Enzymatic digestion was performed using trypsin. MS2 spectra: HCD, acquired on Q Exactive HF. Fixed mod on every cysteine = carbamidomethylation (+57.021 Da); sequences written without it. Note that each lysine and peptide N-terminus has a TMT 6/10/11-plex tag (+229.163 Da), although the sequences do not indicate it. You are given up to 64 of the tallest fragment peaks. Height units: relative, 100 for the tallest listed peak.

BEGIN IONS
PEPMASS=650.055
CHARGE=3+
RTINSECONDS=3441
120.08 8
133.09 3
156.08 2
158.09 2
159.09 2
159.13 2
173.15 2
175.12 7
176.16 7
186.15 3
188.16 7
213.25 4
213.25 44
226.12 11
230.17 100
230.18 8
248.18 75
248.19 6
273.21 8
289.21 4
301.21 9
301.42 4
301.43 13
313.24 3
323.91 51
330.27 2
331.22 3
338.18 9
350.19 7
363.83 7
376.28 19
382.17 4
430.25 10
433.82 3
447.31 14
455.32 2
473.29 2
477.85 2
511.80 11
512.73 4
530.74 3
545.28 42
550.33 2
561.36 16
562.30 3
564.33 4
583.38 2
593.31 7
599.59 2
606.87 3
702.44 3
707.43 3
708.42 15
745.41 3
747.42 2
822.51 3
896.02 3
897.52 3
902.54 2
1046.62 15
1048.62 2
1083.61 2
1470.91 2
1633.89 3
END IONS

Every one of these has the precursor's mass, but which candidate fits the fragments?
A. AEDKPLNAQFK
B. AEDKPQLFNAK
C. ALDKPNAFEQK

B = AEDKPQLFNAK. Ion types: b and y; matched: 7 for A, 11 for B and 2 for C.

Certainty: 0.99
Ion assignments:
230.17: whole tag
545.28: b3
376.28: y1
561.36: y3
1046.62: y7
708.42: y4
447.31: y2
430.25: b2
301.21: b1
273.21: a1
120.08: imm(F)
564.33: b6²⁺
702.44: y8²⁺
902.54: b4
583.38: int. KPQ